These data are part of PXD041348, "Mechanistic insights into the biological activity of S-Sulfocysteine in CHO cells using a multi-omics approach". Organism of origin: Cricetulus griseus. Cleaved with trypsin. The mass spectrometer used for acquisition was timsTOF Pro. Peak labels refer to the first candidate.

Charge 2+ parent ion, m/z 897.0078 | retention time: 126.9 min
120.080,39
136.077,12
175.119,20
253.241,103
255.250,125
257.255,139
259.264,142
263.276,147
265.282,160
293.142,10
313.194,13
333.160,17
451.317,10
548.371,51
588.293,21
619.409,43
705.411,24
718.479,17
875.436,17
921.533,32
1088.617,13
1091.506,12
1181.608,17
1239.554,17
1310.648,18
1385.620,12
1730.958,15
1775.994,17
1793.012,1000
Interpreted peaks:
| m/z | ion |
|---|---|
| 175.119 | y1 |
| 1088.617 | y9 |
| 705.411 | b4 |
| 548.371 | a3 |
| 1793.012 | precursor |
| 136.077 | Y immonium |
Candidate: (+304.21)-LSAEPELQYVALR (0.60); alternatively anything else (0.40)